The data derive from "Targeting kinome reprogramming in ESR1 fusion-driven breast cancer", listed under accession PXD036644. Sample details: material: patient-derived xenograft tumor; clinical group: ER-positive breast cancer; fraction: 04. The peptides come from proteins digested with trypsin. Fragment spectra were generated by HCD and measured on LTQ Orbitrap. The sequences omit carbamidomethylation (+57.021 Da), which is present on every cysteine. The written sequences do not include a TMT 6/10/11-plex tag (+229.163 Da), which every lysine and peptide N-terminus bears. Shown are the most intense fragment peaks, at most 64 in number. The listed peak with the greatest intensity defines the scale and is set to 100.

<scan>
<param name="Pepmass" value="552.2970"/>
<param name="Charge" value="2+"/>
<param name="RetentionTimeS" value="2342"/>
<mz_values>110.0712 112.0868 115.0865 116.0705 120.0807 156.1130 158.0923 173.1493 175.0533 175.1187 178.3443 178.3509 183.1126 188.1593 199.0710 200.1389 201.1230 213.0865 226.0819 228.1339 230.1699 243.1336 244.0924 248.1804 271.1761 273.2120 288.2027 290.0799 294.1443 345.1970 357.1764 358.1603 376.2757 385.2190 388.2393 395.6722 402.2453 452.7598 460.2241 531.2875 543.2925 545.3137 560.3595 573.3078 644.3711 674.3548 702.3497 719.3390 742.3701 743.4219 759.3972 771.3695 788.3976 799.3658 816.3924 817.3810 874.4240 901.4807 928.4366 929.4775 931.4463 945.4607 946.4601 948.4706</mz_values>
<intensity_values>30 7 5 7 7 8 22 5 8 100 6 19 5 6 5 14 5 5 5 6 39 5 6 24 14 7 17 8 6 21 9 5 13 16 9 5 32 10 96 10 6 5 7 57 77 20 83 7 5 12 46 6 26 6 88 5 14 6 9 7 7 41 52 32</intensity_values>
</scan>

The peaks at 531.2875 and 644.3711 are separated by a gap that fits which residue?
The step is 113.0836; leucine or isoleucine (L/I) has residue mass 113.0841 and matches it.

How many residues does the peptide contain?
7 residues long.

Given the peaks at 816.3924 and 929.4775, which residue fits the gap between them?
Delta = 113.0851; match: leucine or isoleucine (L/I) (residue mass 113.0841).

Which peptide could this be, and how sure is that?
DDLENIR (99%)

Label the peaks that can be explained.
y(1)+ at 175.1187, y(2)+ at 288.2027, y(3)+ at 402.2453, y(4)+ at 531.2875, y(5)+ at 644.3711, y(6)+ at 759.3972, b(1)+ at 345.1970, b(2)+ at 460.2241, b(3)+ at 573.3078, b(4)+ at 702.3497, b(5)+ at 816.3924, b(6)+ at 929.4775, y(1)-NH3+ at 158.0923, y(2)-NH3+ at 271.1761, y(3)-NH3+ at 385.2190, y(6)-NH3+ at 742.3701, b(5)-NH3+ at 799.3658, a(3)+ at 545.3137, a(4)+ at 674.3548, a(5)+ at 788.3976, a(6)+ at 901.4807, p-H2O++ at 543.2925, int NI-CO at 200.1389, int EN-H2O at 226.0819, int NI at 228.1339, int LE at 243.1336, int EN at 244.0924, int LEN at 357.1764, int DLE at 358.1603, imm R-NH3 at 112.0868, intact tag at 230.1699

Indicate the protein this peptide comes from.
Integrin beta-5 (Itgb5, O70309, Mus musculus), residues 152 to 158.

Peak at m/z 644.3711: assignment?
mz=644.3711; ion=y(5)+; description=the last 5 residues (LENIR), charge 1+

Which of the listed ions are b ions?
b1, b2, b3, b4, b5 and b6.